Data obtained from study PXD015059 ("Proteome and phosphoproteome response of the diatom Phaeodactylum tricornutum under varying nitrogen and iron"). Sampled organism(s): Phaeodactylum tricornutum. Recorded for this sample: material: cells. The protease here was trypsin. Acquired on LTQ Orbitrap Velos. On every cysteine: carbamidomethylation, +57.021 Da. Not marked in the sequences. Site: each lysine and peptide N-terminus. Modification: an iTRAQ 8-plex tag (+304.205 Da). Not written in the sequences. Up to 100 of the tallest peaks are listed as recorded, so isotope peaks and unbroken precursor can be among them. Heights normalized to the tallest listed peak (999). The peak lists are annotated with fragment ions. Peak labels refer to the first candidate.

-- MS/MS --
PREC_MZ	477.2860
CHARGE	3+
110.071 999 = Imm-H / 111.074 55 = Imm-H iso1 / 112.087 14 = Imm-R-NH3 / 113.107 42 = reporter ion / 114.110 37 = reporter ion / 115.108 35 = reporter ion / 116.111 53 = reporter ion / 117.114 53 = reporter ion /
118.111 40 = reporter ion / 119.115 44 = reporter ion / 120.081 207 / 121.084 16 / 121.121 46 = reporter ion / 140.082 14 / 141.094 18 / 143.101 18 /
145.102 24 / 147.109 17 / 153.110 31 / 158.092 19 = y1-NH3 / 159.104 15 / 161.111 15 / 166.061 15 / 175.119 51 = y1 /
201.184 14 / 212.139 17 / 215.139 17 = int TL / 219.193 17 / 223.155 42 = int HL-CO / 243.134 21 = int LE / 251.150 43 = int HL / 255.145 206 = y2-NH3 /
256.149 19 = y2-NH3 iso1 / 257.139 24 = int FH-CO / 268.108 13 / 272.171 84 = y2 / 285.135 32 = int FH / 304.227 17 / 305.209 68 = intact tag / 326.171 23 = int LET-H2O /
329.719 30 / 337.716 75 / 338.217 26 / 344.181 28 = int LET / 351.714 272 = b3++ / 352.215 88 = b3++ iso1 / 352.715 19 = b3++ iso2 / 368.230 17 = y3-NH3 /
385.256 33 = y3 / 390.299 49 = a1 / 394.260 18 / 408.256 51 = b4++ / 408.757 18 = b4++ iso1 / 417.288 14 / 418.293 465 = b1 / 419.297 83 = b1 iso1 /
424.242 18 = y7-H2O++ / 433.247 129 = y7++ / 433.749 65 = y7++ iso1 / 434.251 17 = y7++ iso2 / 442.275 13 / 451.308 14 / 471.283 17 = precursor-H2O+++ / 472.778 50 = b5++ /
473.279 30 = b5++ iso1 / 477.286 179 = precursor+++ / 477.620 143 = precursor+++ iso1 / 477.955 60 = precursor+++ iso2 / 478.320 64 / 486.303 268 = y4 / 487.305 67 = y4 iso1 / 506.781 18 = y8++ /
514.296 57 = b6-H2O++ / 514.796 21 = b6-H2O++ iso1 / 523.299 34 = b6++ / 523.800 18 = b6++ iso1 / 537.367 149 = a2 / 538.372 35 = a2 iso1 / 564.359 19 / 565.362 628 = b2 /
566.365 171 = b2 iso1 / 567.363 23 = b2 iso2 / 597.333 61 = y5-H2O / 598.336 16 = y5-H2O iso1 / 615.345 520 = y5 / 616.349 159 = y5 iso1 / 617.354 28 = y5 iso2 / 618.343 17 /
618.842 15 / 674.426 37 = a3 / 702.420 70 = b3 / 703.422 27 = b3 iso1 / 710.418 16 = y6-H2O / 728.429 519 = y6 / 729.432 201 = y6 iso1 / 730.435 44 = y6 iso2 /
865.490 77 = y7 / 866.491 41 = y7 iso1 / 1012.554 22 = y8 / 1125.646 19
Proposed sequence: LFHLETLPR
Chance of being right: 99%
Close rivals: none in contention
PTMs: only the fixed ones
Elemental formula: C60[13C]7H108N17[15N]O16
Monoisotopic mass: 1428.8396 Da
Mass error: -2.4 ppm
Matched intensity: 90%
Backbone bonds with an ion: 8 of 8
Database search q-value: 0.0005
From protein: Uncharacterized protein (PTTT1_LOCUS28355, A0A8J9X3H0)
Organism: Phaeodactylum tricornutum
Measured neutral mass: 1428.836 Da